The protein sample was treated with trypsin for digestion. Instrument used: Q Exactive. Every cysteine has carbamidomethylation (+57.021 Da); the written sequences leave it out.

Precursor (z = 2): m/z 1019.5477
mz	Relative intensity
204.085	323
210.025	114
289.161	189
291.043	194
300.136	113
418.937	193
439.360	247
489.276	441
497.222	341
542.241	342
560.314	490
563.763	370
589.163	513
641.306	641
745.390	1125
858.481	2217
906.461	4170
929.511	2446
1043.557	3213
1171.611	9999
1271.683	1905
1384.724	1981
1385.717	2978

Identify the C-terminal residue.
R, that is, arginine.

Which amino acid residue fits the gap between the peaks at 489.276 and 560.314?
The gap equals 71.038 and corresponds to alanine (A), which has a residue mass of 71.037.

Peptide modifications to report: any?
None.

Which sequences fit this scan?
LLPAMQNVQNALNAASLGGR, probability 99%

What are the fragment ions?
289.161: y3, 300.136: internal PAM, 489.276: y5, 542.241: internal PAMQN, 560.314: y6, 641.306: internal PAMQNV, 745.390: y8, 858.481: y9, 906.461: y18(2+), 929.511: y10, 1043.557: y11, 1171.611: y12, 1384.724: y14, 1385.717: y14 isotope

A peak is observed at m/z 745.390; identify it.
m/z 745.390 corresponds to y8, i.e. the last 8 residues (NAASLGGR), charge 1+.